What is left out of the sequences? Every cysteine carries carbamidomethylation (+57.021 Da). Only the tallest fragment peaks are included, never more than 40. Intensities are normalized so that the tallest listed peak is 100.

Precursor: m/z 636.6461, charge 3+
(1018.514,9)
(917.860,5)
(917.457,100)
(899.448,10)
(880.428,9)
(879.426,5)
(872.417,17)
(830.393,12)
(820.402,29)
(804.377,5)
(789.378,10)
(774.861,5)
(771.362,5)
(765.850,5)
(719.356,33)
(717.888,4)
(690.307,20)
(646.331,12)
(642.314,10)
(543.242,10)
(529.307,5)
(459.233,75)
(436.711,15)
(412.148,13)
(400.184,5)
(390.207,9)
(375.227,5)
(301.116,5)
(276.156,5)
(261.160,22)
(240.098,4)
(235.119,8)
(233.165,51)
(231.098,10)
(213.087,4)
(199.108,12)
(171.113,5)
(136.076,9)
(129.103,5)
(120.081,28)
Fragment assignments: y2 +EK 276.156; y3 +V 375.227; y6 +SEQ 719.356; y7 +T 820.402; y8 +P 917.457; y8++ 459.233; y9 +T 1018.514; b2 +FL 261.160; b3 +E 390.207; b6 +QGD 690.307; b7 +V 789.378; y1-H2O 129.103; y8-H2O 899.448; b7-H2O 771.362; b8-H2O 872.417; a2 233.165; int. TP-CO 171.113; int. TP 199.108; int. QGD 301.116; int. QGDV 400.184; int. PTSEQ 543.242; int. PTSEQV 642.314; imm. F 120.081
Assignment: FLEQGDVTTPTSEQVEK
ID confidence: very high
Modified residues: none
Matched intensity: 78%
Protein: Mevalonate kinase (MVK, Q03426)
Location: 74-90
Organism: Homo sapiens
Observed mass: 1906.916 Da
Order not shown by the fragments: F1-L2, Q4-D6, S12-Q14, E16-K17

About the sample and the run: Sample: Homo sapiens. MS2 fragmentation method: HCD.